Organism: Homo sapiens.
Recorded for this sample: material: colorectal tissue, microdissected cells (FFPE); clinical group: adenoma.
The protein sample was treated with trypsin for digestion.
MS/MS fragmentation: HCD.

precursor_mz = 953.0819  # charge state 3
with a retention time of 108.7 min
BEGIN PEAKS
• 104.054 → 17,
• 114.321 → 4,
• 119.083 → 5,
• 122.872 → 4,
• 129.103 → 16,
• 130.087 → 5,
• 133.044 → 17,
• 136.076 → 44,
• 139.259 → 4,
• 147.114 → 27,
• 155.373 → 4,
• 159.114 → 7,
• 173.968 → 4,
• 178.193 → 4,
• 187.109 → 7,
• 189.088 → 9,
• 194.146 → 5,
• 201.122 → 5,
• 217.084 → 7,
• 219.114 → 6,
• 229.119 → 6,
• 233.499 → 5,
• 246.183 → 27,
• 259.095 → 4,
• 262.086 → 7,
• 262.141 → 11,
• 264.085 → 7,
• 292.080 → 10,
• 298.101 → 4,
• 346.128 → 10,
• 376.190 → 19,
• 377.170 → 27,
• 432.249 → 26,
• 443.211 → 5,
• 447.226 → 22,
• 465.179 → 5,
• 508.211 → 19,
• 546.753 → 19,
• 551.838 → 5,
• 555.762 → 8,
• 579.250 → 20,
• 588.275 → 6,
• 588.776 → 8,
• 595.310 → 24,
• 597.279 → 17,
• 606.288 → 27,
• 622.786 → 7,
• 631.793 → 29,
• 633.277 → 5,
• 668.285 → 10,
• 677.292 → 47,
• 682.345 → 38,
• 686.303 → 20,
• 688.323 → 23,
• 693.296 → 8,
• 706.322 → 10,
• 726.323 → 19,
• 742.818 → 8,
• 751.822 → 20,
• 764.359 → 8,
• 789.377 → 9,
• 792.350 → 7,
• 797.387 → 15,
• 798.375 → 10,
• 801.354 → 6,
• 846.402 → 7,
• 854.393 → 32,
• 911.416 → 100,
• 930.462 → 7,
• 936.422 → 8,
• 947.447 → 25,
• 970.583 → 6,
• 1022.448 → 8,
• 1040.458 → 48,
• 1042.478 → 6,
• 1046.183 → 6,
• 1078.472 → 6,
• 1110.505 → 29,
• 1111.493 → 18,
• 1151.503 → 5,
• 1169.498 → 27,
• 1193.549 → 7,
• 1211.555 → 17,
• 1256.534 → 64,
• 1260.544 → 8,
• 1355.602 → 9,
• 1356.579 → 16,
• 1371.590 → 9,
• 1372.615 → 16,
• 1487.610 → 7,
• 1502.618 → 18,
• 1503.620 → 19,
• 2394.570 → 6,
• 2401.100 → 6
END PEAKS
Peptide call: SVTREDTGTYTC[+57.0215]MVSEEGGN[+0.9840]SYGEVK
Confidence in the match: very high, 99%
Other possibilities: none in contention
Modified residues: carbamidomethylation on C12 and deamidation on N20
Chemical formula: C116H181N31O49S2
Precursor mass error: +6.0 ppm
Share of listed intensity explained: 68%
Bonds covered: 19 of 25
Precursor neutral mass: 2856.224 Da
Order taken from the database: S1-V2, T3-D6, G19-N20, G23-E24
Assignments: 147.114: y1 | 246.183: y2 | 432.249: y4 | 595.310: y5 | 682.345: y6 | 854.393: y8 | 911.416: y9 | 1040.458: y10 | 1169.498: y11 | 1256.534: y12 | 1355.602: y13 | 187.109: b2 | 688.323: b6 | 789.377: b7 | 846.402: b8 | 947.447: b9 | 1110.505: b10 | 555.762: b10^2+ | 1211.555: b11 | 606.288: b11^2+ | 1371.590: b12 | 686.303: b12^2+ | 1502.618: b13 | 751.822: b13^2+ | 801.354: b14^2+ | 129.103: y1-18 | 130.087: y1-17 | 1022.448: y10-18 | 1151.503: y11-18 | 546.753: b10-18^2+ | 1193.549: b11-18 | 597.279: b11-18^2+ | 677.292: b12-18^2+ | 742.818: b13-18^2+ | 792.350: b14-18^2+ | 159.114: a2 | 189.088: internal-DT-28 | 217.084: internal-DT | 229.119: internal-EV | 259.095: internal-EE | 262.086: internal-TC[+57.0215] | 264.085: internal-C[+57.0215]M-28 | 292.080: internal-C[+57.0215]M | 346.128: internal-EDT | 104.054: M immonium | 133.044: C(cam) immonium | 136.076: Y immonium | 1503.620: b13 M+1